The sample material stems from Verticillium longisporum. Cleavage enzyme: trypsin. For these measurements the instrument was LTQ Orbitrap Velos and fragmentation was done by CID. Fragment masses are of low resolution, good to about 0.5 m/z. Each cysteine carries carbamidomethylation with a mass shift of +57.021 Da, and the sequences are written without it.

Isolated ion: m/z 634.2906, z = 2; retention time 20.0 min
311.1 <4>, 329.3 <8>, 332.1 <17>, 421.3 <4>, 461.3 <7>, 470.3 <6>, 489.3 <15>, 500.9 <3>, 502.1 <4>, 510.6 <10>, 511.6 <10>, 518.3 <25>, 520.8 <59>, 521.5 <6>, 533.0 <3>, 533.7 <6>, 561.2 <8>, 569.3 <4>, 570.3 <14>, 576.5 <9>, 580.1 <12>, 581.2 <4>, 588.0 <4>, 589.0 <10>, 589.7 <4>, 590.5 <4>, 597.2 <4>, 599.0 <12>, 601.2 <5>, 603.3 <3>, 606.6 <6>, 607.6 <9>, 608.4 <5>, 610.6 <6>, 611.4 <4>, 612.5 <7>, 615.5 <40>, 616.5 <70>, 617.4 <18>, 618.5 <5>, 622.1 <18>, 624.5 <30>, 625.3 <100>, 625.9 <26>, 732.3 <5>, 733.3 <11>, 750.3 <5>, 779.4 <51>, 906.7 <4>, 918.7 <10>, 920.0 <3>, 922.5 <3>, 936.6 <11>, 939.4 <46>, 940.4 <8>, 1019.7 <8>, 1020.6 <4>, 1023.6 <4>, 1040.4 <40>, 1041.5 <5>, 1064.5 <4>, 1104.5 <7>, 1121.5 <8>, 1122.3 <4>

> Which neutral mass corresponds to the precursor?
First m/z − 1.00728, then × 2: 1266.567 Da.

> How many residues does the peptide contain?
Length: 12 residues.

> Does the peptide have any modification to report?
No modification to report.

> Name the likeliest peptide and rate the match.
1) AGVTCFNGEGQK (0.99)

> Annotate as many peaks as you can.
311.1 b4-H2O | 329.3 b4 | 332.1 y3 | 470.3 y8^2+ | 489.3 b5 | 518.3 y5 | 520.8 y9^2+ | 570.3 y10^2+ | 599.0 y11^2+ | 625.3 parent-H2O^2+ | 732.3 b7-H2O | 733.3 b7-NH3 | 750.3 b7 | 779.4 y7 | 936.6 b9 | 939.4 y8 | 940.4 y8 isotope | 1040.4 y9 | 1041.5 y9 isotope | 1104.5 b11-NH3